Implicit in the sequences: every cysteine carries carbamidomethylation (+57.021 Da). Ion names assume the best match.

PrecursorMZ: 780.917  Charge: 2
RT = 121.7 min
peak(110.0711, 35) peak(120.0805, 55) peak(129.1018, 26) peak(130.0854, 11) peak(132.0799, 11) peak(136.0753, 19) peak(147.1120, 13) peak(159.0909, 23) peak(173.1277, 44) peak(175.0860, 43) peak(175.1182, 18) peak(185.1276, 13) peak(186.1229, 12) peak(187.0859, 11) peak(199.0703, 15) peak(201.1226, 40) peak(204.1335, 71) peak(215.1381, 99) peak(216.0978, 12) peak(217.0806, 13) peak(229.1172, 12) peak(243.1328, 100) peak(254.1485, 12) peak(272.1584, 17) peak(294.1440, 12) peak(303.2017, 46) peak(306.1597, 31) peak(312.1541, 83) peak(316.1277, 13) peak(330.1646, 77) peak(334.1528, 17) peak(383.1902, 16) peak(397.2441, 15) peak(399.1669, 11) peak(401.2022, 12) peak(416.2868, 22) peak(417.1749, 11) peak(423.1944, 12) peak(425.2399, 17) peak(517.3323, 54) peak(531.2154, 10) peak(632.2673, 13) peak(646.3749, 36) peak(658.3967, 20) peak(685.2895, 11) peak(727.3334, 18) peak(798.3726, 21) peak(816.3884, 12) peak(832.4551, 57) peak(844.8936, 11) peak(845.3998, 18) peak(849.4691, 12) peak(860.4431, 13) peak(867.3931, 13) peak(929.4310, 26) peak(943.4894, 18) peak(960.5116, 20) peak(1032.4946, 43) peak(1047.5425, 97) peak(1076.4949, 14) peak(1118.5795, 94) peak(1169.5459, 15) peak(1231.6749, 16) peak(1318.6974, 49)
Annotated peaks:
mz,ion
129.1018,y_1-H2O+
130.0854,y_1-NH3+
147.1120,y_1+
159.0909,imm(W)
173.1277,int. SL-CO
185.1276,int. LA
186.1229,y_2-H2O+
199.0703,int. ES-H2O
201.1226,int. SL
204.1335,y_2+
215.1381,a_2+
216.0978,int. SQ
217.0806,int. ES
243.1328,b_2+
254.1485,int. SLA-H2O
272.1584,int. SLA
303.2017,y_3+
312.1541,b_3-H2O+
316.1277,int. WE
330.1646,b_3+
399.1669,int. WET-H2O
401.2022,int. ESLA
416.2868,y_4+
417.1749,int. WET
425.2399,b_4-H2O+
517.3323,y_5+
531.2154,int. SQWE
646.3749,y_6+
832.4551,y_7+
943.4894,y_8-NH3+
960.5116,y_8+
1047.5425,y_9+
1118.5795,y_10+
1231.6749,y_11+
1318.6974,y_12+
Rank 1: LESLASQWETLVGK
Assignment confidence: almost certain
Bond coverage: 12 of 13
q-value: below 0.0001
Source protein: SPTA (MEDL_68691, A0A8S3VPY6)
Location: 1542-1555
Observed mass: 1559.819 Da
Order not fixed by the main ion series: L1-E2

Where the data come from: Taxonomy: Mytilus edulis. Recorded for this sample: material: digestive gland mitochondria; extract: phosphoprotein enrichment; treatment: normoxic control. Digested with trypsin. Instrument used: Q Exactive.